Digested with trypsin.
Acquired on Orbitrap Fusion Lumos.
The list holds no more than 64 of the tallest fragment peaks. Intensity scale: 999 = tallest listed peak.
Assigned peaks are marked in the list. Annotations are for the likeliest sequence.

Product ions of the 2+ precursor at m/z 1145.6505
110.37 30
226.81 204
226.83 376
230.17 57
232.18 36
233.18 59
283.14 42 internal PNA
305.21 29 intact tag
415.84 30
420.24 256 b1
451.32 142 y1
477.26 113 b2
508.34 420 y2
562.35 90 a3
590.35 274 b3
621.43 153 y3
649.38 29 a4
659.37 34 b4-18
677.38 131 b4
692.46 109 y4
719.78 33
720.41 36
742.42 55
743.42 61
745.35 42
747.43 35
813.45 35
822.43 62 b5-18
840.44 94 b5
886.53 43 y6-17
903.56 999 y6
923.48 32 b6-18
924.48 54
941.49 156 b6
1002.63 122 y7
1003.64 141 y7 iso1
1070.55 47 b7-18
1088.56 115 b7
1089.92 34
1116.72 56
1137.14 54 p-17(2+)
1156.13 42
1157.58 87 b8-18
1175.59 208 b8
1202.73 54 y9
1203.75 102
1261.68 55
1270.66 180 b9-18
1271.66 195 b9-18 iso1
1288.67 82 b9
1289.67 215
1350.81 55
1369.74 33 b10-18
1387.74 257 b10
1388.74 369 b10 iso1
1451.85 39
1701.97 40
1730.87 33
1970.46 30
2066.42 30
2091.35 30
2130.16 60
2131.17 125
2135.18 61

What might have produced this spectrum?
(tmtpro)-DGISYTFSIVPNALGK(tmtpro)
Conf.: confident

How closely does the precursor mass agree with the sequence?
Since the calculated m/z is 1145.6506, the error works out to -0.1 ppm.